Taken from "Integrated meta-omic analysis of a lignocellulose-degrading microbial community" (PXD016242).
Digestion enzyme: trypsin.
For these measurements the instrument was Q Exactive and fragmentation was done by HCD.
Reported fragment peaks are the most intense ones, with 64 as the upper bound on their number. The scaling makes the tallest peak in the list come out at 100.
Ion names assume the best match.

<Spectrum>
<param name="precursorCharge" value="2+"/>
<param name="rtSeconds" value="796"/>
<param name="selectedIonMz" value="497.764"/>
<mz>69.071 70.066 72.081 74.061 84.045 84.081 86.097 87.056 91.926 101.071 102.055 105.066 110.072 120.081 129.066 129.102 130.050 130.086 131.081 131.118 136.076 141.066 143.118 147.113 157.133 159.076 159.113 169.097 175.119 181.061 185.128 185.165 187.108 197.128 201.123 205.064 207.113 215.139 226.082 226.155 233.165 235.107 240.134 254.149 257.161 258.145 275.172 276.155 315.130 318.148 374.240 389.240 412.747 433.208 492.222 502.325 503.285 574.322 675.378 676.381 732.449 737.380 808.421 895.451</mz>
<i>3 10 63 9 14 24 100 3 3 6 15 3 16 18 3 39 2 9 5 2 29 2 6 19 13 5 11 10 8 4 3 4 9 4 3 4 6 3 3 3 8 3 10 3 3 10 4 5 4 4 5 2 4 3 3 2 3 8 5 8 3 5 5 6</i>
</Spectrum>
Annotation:
immonium V 72.08
immonium E-H2O 84.05
immonium K-NH3 84.08
immonium L/I 86.10
immonium N 87.06
immonium E 102.06
y1-H2O 129.10
y1-NH3 130.09
int(SA-CO) 131.08
immonium Y 136.08
int(SA-H2O) 141.07
y1 147.11
int(SA) 159.08
a2 159.11
b2-H2O 169.10
b2 187.11
int(AY-CO) 207.11
int(AY) 235.11
b3-H2O 240.13
b3 258.15
int(AEN) 315.13
y3 374.24
y4 503.29
y5 574.32
y6 737.38
y7 808.42
y8 895.45
Potential peptides:
- VSAYAENLK, 99%
Molecular formula: C44H71N11O15
Calculated mass: 993.5131 Da
Share of listed intensity explained: 69%
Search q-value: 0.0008
Organism: Acetivibrio thermocellus
Residues whose order the peaks leave open: N7-L8